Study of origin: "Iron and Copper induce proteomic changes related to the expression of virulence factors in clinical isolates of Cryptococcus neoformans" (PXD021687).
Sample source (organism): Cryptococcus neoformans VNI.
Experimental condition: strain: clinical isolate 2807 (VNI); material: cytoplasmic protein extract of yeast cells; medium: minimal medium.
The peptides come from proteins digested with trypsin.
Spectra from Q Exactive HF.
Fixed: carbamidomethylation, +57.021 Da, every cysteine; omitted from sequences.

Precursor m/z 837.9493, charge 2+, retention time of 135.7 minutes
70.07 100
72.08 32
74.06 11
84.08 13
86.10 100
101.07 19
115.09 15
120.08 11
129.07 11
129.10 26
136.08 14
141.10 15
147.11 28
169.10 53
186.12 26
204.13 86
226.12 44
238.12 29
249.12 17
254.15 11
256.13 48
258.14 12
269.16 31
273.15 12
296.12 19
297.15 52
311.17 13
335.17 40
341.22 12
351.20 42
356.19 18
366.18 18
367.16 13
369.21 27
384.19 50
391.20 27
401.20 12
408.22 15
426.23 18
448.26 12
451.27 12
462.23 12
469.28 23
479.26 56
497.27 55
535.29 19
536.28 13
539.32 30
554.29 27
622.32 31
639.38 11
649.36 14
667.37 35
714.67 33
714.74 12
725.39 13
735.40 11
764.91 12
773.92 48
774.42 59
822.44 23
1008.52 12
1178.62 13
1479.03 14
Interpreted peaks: imm. P = 70.07 | imm. K-NH3 = 84.08 | imm. L/I = 86.10 | a2 = 101.07 | b2 = 129.07 | y1-H2O = 129.10 | AP-CO internal = 141.10 | y1 = 147.11 | AP internal = 169.10 | y2-H2O = 186.12 | y2 = 204.13 | b3 = 226.12 | PAS-H2O internal = 238.12 | PAS internal = 256.13 | SLG internal = 258.14 | a4 = 269.16 | b4 = 297.15 | y3 = 335.17 | a5 = 356.19 | b5-H2O = 366.18 | PASL internal = 369.21 | b5 = 384.19 | PASLG internal = 426.23 | y4 = 448.26 | a6 = 469.28 | b6-H2O = 479.26 | b6 = 497.27 | y5 = 535.29 | b7-H2O = 536.28 | PASLGL internal = 539.32 | b7 = 554.29 | y6 = 622.32 | a8 = 639.38 | b8-H2O = 649.36 | b8 = 667.37 | y14²⁺ = 725.39 | y7 = 735.40 | y15-H2O²⁺ = 764.91 | y15²⁺ = 773.92 | y15²⁺ iso1 = 774.42 | y8 = 822.44 | y9 = 1008.52 | y11 = 1178.62
Top hit: GAPASLGLWSLSSLMGK (0.99)
Molecular formula: C75H123N19O22S; Theoretical neutral mass: 1673.8811 Da; Error: +1.8 ppm; Intensity explained: 79%; Cleavages seen: 15 of 16; Measured neutral mass: 1673.884 Da